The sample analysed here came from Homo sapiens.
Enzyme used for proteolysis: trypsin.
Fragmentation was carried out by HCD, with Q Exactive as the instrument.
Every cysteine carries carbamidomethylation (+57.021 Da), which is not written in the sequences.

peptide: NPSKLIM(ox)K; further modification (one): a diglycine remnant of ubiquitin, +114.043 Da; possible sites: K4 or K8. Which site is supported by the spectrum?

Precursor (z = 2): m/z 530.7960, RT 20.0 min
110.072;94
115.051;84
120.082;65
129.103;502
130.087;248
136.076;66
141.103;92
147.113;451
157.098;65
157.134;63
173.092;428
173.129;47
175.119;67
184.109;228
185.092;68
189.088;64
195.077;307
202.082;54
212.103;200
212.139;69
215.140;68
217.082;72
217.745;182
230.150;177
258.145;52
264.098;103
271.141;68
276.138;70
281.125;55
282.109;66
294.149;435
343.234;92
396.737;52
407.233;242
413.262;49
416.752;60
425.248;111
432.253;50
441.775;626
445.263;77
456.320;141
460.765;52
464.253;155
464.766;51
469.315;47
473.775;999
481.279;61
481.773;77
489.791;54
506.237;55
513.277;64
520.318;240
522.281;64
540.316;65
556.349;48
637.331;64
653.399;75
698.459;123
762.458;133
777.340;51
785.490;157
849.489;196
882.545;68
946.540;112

A modification at K4 accounts for y(1) at 147.113, y(2) at 294.149 and y(3) at 407.233, whereas one at K8 does not. The peptide is NPSK(gg)LIM(ox)K, with the modification on K4.

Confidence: near certain, 99%
Peak labels:
129.103	y(1)-18
130.087	y(1)-17
147.113	y(1)
157.098	int PS-28
184.109	a(2)
185.092	int PS
195.077	b(2)-17
212.103	b(2)
230.150	y(2)-64
271.141	b(4)^2+
276.138	y(2)-18
281.125	b(3)-18
282.109	b(3)-17
294.149	y(2)
343.234	y(3)-64
407.233	y(3)
425.248	y(6)^2+
441.775	y(7)-64^2+
456.320	y(4)-64
464.766	y(7)-18^2+
469.315	int K(gg)LI
473.775	y(7)^2+
520.318	y(4)
522.281	precursor-17^2+
540.316	int PSK(gg)L
556.349	int SK(gg)LI
637.331	b(5)-17
653.399	int PSK(gg)LI
698.459	y(5)-64
762.458	y(5)
785.490	y(6)-64
849.489	y(6)
882.545	y(7)-64
946.540	y(7)